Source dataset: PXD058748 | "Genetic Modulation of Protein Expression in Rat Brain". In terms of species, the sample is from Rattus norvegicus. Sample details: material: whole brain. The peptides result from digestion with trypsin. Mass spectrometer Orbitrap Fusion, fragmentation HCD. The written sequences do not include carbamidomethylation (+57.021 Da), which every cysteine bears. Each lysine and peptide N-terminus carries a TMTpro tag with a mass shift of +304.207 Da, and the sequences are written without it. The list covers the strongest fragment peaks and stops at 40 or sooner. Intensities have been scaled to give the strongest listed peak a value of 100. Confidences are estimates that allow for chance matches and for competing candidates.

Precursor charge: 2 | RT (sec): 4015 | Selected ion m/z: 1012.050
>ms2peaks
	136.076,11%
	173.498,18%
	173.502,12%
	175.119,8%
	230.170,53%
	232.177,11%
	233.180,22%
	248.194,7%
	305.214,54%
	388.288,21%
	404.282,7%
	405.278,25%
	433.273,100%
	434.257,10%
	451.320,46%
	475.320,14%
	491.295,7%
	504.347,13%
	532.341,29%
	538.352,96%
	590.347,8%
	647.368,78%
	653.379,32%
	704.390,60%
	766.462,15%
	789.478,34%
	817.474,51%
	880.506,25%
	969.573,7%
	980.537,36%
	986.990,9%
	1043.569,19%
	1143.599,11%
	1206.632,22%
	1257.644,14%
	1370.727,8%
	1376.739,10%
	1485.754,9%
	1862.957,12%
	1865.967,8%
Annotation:
451.320: y1 +K
538.352: y2 +S
653.379: y3 +D
766.462: y4 +L
880.506: y5 +N
1043.569: y6 +Y
1206.632: y7 +Y
1376.739: y9 +GI
433.273: b1 +Q
532.341: b2 +V
647.368: b3 +D
704.390: b4 +G
817.474: b5 +I
980.537: b6 +Y
1143.599: b7 +Y
1257.644: b8 +N
1370.727: b9 +L
1485.754: b10 +D
405.278: a1
504.347: a2
789.478: a5
136.076: imm Y
305.214: whole tag
Rank 1: QVDGIYYNLDSK (confidence 0.99)
Monoisotopic mass: 2022.0919 Da | Share of listed intensity explained: 77% | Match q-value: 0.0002 | Order not fixed by the main ion series: none